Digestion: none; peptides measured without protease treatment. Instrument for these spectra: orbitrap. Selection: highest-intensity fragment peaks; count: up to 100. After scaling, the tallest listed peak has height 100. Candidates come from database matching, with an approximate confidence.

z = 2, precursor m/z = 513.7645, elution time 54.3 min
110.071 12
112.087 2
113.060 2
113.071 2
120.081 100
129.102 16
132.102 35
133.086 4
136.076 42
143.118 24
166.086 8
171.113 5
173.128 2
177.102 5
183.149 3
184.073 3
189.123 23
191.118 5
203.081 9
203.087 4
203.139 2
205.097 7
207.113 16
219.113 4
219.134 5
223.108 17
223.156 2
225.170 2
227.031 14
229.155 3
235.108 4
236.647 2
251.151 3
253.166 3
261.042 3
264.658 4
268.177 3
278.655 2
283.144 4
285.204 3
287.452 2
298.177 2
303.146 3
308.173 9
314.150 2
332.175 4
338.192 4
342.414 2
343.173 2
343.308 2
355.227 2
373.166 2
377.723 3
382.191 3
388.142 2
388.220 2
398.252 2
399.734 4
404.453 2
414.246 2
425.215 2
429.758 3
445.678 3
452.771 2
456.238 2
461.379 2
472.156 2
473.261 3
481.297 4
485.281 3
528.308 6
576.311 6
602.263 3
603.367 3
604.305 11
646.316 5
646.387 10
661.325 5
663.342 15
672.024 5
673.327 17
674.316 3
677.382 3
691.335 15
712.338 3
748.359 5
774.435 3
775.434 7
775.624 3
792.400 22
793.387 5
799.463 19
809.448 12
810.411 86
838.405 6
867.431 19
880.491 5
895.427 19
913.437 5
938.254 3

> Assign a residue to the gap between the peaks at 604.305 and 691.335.
The interval measures 87.030 and matches serine (S), residue mass 87.032.

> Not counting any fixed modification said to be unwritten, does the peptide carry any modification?
None.

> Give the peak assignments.
- F immonium, 120.081
- a7, 810.411
- y1, 132.102
- y2, 189.123
- a8, 867.431
- b8, 895.427
- b6-H2O, 673.327
- a6, 663.342
- b6, 691.335
- b5, 604.305
- a5, 576.311
- b7, 838.405
- y2-H2O, 171.113
- b2-NH3, 268.177
- b2, 285.204
- b6-NH3, 674.316
- b4, 473.261
- R-NH3 immonium, 112.087
- b4-NH3, 456.238

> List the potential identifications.
KRMGMSFGL (0.99)

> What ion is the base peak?
The ion observed at m/z 120.081 is F immonium. It represents the immonium ion of phenylalanine.

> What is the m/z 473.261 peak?
The identity of the m/z 473.261 peak is b4: the first 4 residues (KRMG), charge 1+.

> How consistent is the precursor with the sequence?
Referenced to the computed m/z of 513.7648, the error is -0.6 ppm.